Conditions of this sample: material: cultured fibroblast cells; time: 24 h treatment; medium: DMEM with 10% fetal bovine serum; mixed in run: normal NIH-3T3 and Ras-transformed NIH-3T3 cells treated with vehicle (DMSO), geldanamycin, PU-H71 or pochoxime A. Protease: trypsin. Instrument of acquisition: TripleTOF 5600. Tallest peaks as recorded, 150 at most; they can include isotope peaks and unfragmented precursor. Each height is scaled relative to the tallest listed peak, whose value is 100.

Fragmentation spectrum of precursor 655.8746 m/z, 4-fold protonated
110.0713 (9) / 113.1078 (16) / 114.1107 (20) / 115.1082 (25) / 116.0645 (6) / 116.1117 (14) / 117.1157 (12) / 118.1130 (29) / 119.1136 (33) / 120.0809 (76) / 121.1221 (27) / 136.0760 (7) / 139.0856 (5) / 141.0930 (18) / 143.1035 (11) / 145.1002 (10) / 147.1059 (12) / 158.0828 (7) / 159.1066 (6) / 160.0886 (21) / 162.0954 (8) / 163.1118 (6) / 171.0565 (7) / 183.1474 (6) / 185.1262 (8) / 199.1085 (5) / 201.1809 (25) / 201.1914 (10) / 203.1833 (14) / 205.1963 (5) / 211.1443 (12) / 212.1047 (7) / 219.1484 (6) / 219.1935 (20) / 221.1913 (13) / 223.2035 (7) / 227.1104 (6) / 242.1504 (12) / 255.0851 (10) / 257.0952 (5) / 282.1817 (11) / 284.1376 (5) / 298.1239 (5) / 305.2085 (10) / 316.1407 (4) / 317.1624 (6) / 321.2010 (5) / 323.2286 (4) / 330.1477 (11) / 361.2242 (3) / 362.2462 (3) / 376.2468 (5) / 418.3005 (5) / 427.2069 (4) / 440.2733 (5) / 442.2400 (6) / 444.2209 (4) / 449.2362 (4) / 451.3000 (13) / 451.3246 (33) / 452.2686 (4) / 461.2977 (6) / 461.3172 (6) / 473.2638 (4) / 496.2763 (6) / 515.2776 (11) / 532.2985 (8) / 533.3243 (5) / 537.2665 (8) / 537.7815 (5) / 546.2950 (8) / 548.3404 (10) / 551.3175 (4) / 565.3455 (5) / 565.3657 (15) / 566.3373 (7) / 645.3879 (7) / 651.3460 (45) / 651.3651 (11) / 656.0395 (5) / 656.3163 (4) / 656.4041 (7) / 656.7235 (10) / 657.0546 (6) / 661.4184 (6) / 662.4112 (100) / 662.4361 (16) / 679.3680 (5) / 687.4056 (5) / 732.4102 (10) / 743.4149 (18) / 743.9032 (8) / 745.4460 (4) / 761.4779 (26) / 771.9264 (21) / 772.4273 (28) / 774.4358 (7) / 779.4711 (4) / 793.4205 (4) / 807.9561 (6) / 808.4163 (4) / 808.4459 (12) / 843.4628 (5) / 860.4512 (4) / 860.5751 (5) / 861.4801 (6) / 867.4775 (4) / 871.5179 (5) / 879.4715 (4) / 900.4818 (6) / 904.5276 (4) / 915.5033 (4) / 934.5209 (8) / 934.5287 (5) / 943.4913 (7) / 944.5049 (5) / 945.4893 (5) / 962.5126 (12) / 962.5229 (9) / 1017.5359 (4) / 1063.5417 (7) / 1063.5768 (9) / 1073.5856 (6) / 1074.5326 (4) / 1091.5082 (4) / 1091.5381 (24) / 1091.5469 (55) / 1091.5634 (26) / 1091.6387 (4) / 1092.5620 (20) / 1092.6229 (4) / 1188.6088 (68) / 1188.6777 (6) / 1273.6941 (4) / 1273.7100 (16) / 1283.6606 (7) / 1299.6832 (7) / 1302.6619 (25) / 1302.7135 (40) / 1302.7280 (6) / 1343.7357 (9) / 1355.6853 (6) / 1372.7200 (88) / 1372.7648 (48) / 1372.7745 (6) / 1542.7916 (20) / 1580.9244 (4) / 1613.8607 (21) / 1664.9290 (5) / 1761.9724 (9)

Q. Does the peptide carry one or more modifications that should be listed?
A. Yes. Reportable: an iTRAQ 8-plex tag on the N-terminus and an iTRAQ 8-plex tag on K19.

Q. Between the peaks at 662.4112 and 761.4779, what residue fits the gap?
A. Between the peaks lies a gap of 99.0667, matching valine (V), for which the residue mass is 99.0684.

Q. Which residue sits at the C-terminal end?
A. K (lysine).

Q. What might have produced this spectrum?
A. [iTRAQ8plex]-RSPESTEPLALGAFVVPNK[iTRAQ8plex]
Est. probability: 99%
Could also be: none close

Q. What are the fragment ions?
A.
  113.1078 reporter
  114.1107 reporter
  115.1082 reporter
  116.1117 reporter
  117.1157 reporter
  118.1130 reporter
  119.1136 reporter
  121.1221 reporter
  242.1504 int(ALG)
  282.1817 int(PLA)
  451.3246 y1
  461.3172 b1
  537.7815 b7-NH3^2
  546.2950 b7^2
  548.3404 b2
  565.3657 y2
  645.3879 b3
  651.3460 b9^2
  651.3651 parent-H2O^4
  662.4112 y3
  743.4149 b11^2
  761.4779 y4
  771.9264 b12^2
  772.4273 b12^2 iso1
  774.4358 b4
  843.4628 b5-H2O
  861.4801 b5
  871.5179 y14-H2O^2
  915.5033 y15-NH3^2
  934.5209 a6
  945.4893 b6-NH3
  962.5229 b6
  1074.5326 b7-NH3
  1091.5634 b7
  1092.5620 b7 iso1
  1188.6088 b8
  1355.6853 b10-NH3
  1372.7200 b10
  1613.8607 b13

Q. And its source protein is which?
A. Nuclease EXOG, mitochondrial (Exog, Q8C163), residues 236 to 254.

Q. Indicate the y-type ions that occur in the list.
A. y1, y2, y3 and y4.

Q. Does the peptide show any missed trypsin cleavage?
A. No cut occurred after R1, so the count is 1.

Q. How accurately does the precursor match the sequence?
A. The error is -5.8 ppm relative to the theoretical m/z of 655.8784.